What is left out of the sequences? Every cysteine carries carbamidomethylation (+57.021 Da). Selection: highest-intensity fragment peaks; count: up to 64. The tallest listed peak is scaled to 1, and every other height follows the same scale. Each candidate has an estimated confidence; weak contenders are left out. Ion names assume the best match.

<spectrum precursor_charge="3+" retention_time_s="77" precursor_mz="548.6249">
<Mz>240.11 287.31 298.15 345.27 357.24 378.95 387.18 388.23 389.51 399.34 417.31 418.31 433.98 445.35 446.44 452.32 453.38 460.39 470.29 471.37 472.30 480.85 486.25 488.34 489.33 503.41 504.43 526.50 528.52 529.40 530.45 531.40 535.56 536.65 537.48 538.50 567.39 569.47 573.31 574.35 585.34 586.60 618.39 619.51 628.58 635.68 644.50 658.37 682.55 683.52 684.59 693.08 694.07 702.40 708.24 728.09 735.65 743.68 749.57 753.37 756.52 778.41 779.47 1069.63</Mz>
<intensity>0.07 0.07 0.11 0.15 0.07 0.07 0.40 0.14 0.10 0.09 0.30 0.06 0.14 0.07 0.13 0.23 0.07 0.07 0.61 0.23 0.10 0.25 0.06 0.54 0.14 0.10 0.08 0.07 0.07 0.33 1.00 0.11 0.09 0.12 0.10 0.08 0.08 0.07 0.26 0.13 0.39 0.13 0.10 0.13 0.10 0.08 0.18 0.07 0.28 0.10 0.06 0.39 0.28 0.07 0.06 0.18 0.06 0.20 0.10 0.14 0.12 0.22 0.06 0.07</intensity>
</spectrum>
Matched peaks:
  240.11 b3-H2O+
  357.24 b4+
  433.98 b9++
  446.44 y8++
  486.25 y5-NH3+
  503.41 y5+
  530.45 y10++
  567.39 b6-H2O+
  585.34 b6+
  618.39 y6+
  644.50 y12++
  682.55 b7+
  683.52 b7+ isotope
  743.68 y14++
  749.57 b15++
  753.37 b8+
  778.41 y7+
  779.47 y7+ isotope
Best candidate: GTVVDIPALCDALATK [99%]
Chemical formula: C71H122N18O24S | Calculated mass: 1642.8600 Da | Bond coverage: 9 of 15 | Precursor neutral mass: 1642.853 Da

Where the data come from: The sample was digested using trypsin. Analysis was carried out on LTQ Orbitrap Velos. Expect fragment mass errors of up to 0.5 m/z.